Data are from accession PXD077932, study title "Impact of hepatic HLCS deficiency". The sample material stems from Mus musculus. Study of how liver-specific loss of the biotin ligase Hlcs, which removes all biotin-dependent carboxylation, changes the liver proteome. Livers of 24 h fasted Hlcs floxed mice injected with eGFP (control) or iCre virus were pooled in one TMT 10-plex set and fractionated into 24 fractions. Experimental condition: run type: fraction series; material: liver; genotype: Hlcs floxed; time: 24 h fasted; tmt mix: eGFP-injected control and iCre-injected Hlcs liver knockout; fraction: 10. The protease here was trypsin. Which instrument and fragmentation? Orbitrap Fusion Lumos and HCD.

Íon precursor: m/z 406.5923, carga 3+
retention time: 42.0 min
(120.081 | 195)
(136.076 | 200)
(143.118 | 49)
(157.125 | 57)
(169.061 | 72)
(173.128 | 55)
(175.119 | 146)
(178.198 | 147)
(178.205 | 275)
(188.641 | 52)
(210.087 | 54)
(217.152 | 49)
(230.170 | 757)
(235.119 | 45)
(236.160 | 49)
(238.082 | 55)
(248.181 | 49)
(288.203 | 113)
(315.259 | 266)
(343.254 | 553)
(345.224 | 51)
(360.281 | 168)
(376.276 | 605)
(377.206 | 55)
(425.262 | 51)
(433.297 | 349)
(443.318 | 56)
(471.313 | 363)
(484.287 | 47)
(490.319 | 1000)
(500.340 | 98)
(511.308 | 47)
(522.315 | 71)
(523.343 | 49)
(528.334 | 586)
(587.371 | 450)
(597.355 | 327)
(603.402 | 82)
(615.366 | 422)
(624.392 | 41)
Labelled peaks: 376.276 is y1 | 188.641 is y1 2+ | 433.297 is y2 | 217.152 is y2 2+ | 490.319 is y3 | 603.402 is y4 | 343.254 is b1 | 471.313 is b2 | 528.334 is b3 | 615.366 is b4 | 511.308 is b3-NH3 | 597.355 is b4-H2O | 315.259 is a1 | 443.318 is a2 | 500.340 is a3 | 587.371 is a4 | 230.170 is whole tag
Possible sequences:
  (+229.16)-IQGSLGGK(+229.16) (prob. 99%)
PTMs: a TMT 6/10/11-plex tag on the N-terminus and a TMT 6/10/11-plex tag on K8; Elemental formula: C48[13C]8H98N12[15N]2O15; Calculated monoisotopic mass: 1216.7545 Da; Error: +0.5 ppm; Organism: Mus musculus; Observed mass: 1216.755 Da; Order not shown by the fragments: none